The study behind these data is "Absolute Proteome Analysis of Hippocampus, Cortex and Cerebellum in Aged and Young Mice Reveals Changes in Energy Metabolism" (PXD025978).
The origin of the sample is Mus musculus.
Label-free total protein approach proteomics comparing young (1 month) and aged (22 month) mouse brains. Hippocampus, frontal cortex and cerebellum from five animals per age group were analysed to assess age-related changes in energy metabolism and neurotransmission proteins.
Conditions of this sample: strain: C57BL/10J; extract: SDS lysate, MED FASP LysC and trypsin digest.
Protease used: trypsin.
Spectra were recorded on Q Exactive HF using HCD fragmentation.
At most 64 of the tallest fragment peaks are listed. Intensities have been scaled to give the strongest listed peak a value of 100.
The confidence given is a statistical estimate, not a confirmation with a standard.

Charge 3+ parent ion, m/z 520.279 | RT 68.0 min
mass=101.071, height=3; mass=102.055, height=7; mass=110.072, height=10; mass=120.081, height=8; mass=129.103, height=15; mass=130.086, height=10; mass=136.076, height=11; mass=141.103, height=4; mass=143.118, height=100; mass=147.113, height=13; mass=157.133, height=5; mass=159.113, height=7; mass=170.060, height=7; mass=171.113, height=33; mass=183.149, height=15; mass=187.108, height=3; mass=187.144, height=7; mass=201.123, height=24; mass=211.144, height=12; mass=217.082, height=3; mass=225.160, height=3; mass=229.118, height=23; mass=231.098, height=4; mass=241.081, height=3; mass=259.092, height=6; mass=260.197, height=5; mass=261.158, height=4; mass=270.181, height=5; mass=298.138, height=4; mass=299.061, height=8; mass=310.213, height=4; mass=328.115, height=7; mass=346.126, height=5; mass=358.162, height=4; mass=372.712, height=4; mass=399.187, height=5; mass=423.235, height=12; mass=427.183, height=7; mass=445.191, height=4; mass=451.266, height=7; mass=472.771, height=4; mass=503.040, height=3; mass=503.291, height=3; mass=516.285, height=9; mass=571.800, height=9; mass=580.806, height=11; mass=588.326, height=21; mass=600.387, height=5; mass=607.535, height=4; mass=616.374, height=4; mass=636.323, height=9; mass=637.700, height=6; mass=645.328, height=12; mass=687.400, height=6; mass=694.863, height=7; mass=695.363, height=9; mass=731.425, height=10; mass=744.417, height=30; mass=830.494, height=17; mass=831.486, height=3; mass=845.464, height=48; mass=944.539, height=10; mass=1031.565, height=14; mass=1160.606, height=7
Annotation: 143.12: a2 | 845.46: y7 | 171.11: b2 | 744.42: y6 | 201.12: int. VT | 229.12: int. VE | 588.33: y4 | 1031.57: y9 | 645.33: y11^2 | 423.24: y7^2 | 136.08: imm Y | 580.81: y10^2 | 110.07: imm H | 944.54: y8 | 516.29: y9^2 | 571.80: y10-18^2 | 636.32: y11-18^2 | 695.36: y12^2+i | 1160.61: y10 | 328.12: int. EES-18 | 694.86: y12^2 | 451.27: y3 | 102.06: imm E | 159.11: int. SV-28 | 687.40: y5 | 259.09: int. EE | 270.18: b3 | 346.13: int. EES | 472.77: y8^2 | 445.19: int. VEES | 231.10: int. EE-28 | 372.71: y6^2 | 358.16: int. VEE | 241.08: int. EE-18 | 217.08: int. ES | 187.11: int. SV
Plausible peptides:
1. GIVEESVTGVHRLY (prob. 99%)
Mods: none | Calculated monoisotopic mass: 1557.8151 Da | Intensity explained: 71% | Cleavages seen: 10 of 13 | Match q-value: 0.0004 | Specificity: one end was not made by the enzyme | Stretches of unproven order: G1-I2, R12-Y14